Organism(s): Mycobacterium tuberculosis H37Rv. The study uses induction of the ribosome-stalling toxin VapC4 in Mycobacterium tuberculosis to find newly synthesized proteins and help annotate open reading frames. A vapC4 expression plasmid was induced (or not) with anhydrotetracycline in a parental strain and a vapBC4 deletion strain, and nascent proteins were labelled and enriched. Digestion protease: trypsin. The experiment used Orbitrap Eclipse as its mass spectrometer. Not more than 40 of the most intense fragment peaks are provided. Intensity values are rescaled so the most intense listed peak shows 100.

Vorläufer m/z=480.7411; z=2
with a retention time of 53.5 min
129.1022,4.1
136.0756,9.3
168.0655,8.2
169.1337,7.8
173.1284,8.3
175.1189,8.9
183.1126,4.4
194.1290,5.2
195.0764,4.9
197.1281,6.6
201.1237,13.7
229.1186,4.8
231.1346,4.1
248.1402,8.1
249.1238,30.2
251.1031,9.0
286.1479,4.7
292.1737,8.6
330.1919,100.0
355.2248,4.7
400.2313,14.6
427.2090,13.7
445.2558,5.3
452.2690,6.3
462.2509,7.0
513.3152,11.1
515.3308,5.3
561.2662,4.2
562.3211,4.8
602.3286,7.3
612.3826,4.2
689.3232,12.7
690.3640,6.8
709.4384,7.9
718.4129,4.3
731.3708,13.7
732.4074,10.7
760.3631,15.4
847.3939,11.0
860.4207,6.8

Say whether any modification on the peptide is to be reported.
No modification to report.

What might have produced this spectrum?
LSAGADDVGR
Match confidence: very high, 99%

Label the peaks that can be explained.
173.1284 -> a2, 175.1189 -> y1, 183.1126 -> b2-H2O, 201.1237 -> b2, 561.2662 -> y5, 689.3232 -> y7, 760.3631 -> y8, 847.3939 -> y9
Probable second peptide in the scan: YSPVLPAGR, 2+, precursor 480.27. Ions: 251.1031 -> b2, 400.2313 -> y4, 513.3152 -> y5, 612.3826 -> y6, 709.4384 -> y7